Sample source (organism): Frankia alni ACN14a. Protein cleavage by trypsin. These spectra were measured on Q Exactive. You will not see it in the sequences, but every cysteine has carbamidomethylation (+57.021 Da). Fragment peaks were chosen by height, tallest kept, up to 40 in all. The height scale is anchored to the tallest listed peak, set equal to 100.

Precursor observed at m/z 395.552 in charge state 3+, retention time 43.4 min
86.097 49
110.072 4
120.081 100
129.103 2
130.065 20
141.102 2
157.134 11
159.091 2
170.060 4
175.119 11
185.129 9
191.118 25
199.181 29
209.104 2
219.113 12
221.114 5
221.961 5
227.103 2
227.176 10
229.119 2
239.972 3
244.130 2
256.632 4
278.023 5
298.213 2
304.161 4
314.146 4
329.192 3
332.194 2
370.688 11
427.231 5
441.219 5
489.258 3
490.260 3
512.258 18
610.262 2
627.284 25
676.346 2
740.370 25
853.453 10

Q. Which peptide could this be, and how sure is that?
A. FALLLDAHER
Match probability: 99%
Other contenders: -

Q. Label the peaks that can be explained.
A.
* 175.119 = y1
* 304.161 = y2
* 441.219 = y3
* 221.114 = y3 2+
* 512.258 = y4
* 256.632 = y4 2+
* 627.284 = y5
* 314.146 = y5 2+
* 740.370 = y6
* 370.688 = y6 2+
* 853.453 = y7
* 427.231 = y7 2+
* 219.113 = b2
* 332.194 = b3
* 610.262 = y5-NH3
* 191.118 = a2
* 157.134 = internal AL-CO
* 185.129 = internal AL
* 199.181 = internal LL-CO
* 209.104 = internal AH
* 227.176 = internal LL
* 229.119 = internal LD
* 298.213 = internal ALL
* 86.097 = Imm-L/I
* 110.072 = Imm-H
* 120.081 = Imm-F

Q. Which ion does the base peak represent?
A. Ion: Imm-F. m/z: 120.081. Corresponds to the immonium ion of phenylalanine.

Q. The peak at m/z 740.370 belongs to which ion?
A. m/z 740.370 represents y6, namely the last 6 residues (LDAHER), charge 1+.

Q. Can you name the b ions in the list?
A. b2 and b3.